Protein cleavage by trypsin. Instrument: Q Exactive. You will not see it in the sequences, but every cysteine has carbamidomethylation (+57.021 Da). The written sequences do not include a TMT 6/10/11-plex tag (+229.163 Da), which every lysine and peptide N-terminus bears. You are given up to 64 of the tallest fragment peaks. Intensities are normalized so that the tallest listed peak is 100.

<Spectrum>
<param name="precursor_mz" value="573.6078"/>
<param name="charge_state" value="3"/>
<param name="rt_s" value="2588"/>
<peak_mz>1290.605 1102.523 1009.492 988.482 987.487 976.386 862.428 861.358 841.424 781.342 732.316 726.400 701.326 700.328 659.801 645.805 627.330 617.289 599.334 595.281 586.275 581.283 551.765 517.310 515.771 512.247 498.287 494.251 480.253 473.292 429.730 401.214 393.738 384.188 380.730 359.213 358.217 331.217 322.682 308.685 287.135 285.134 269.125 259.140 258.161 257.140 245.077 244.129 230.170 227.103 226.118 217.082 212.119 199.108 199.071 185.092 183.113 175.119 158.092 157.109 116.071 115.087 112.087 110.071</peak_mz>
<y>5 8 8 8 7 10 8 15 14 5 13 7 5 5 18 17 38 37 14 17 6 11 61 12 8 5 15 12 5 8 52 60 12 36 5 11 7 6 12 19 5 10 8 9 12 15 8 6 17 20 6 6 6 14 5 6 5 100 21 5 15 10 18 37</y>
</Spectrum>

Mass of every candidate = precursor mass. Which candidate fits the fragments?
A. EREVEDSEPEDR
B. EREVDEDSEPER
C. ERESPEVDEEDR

B fits best. Matched fragment ions of the b and y series: 8 for A, 16 for B and 4 for C.

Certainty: 99%
Assignments: imm(R-NH3) (112.087); y(1)-H2O (157.109); y(1)-NH3 (158.092); y(1) (175.119); internal SE-H2O (199.071); internal EP-CO (199.108); internal SE (217.082); internal EP (227.103); cleaved tag (230.170); internal DE (245.077); b(2)^2+ (258.161); y(2)-NH3 (287.135); b(3)^2+ (322.682); a(1) (331.217); b(1) (359.213); y(3)-NH3 (384.188); y(3) (401.214); b(5)^2+ (429.730); b(6)^2+ (494.251); b(2)-NH3 (498.287); y(4)-H2O (512.247); b(7)^2+ (551.765); b(8)-H2O^2+ (586.275); b(8)^2+ (595.281); y(5) (617.289); b(3)-NH3 (627.330); b(9)^2+ (659.801); b(4)-NH3 (726.400); y(6) (732.316); b(5)-NH3 (841.424); y(7) (861.358); y(8) (976.386); b(6) (987.487); b(7) (1102.523)